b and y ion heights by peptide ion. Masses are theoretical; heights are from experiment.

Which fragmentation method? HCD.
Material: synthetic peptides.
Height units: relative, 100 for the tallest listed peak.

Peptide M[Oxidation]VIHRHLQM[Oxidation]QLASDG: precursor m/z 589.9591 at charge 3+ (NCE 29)
191.066 36 y(2)
247.111 3 b(2)
278.098 20 y(3)
349.135 3 y(4)
360.195 4 b(3)
516.282 9 b(8)(2+)
589.800 61 b(9)(2+)
653.829 100 b(10)(2+)
710.371 62 b(11)(2+)
745.890 51 b(12)(2+)
789.406 12 b(13)(2+)
790.414 5 b(6)
846.919 6 b(14)(2+)
903.498 3 b(7)

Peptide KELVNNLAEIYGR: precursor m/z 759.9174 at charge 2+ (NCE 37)
175.119 14 y(1)
232.140 12 y(2)
258.145 18 b(2)
371.229 20 b(3)
395.204 22 y(3)
468.251 3 y(8)(2+)
470.297 11 b(4)
508.288 29 y(4)
584.340 3 b(5)
637.330 20 y(5)
698.383 3 b(6)
708.367 56 y(6)
811.467 2 b(7)
821.452 32 y(7)
882.504 1 b(8)
935.495 36 y(8)
1011.547 3 b(9)
1049.537 100 y(9)
1124.631 1 b(10)
1148.606 54 y(10)
1261.690 44 y(11)
1390.733 24 y(12)

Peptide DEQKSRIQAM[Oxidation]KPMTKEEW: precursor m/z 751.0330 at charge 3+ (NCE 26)
205.097 26 y(1)
245.077 18 b(2)
334.140 12 y(2)
373.135 12 b(3)
602.293 14 b(10)(2+)
666.340 100 b(11)(2+)
780.387 12 b(13)(2+)
875.934 36 y(14)(2+)
894.958 24 b(15)(2+)
920.418 87 y(7)
939.982 32 y(15)(2+)
959.480 45 b(16)(2+)
1024.001 40 b(17)(2+)

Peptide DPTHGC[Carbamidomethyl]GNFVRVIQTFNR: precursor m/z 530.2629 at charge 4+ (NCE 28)
175.119 10 y(1)
213.087 8 b(2)
218.619 2 y(3)(2+)
269.143 7 y(4)(2+)
289.162 23 y(2)
334.626 5 b(6)(2+)
363.137 8 b(7)(2+)
414.521 5 b(11)(3+)
420.159 18 b(8)(2+)
436.230 43 y(3)
447.544 2 b(12)(3+)
451.194 4 b(4)
493.693 7 b(9)(2+)
517.299 27 y(8)(2+)
537.278 100 y(4)
566.833 97 y(9)(2+)
602.306 15 y(15)(3+)
621.278 14 b(11)(2+)
635.988 24 y(16)(3+)
640.367 93 y(10)(2+)
665.337 26 y(5)
668.246 3 b(6)
668.339 12 y(17)(3+)
670.812 38 b(12)(2+)
697.389 16 y(11)(2+)
725.267 11 b(7)
725.899 23 y(12)(2+)
727.354 41 b(13)(2+)
791.383 15 b(14)(2+)
805.915 2 y(13)(2+)
834.425 13 y(14)(2+)
839.310 23 b(8)
986.378 2 b(9)

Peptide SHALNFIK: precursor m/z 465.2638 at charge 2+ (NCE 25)
147.113 28 y(1)
225.098 100 b(2)
260.197 7 y(2)
261.158 1 y(4)(2+)
262.135 1 b(5)(2+)
296.135 20 b(3)
335.669 2 b(6)(2+)
392.211 1 b(7)(2+)
407.265 3 y(3)
409.219 5 b(4)
421.748 46 y(7)(2+)
521.308 6 y(4)
523.262 10 b(5)
634.392 20 y(5)
670.331 38 b(6)
705.429 98 y(6)
783.415 12 b(7)
842.488 1 y(7)

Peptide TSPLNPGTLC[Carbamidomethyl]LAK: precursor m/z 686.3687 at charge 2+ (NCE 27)
147.113 2 y(1)
189.087 5 b(2)
218.150 2 y(2)
286.140 2 b(3)
331.234 1 y(3)
399.224 5 b(4)
430.239 4 y(8)(2+)
487.260 6 y(9)(2+)
491.265 3 y(4)
513.267 7 b(5)
543.802 1 y(10)(2+)
592.329 100 y(11)(2+)
604.349 2 y(5)
610.320 1 b(6)
635.845 5 y(12)(2+)
705.396 2 y(6)
762.418 5 y(7)
859.471 87 y(8)
881.473 1 b(9)
973.514 32 y(9)
1086.598 6 y(10)
1183.650 9 y(11)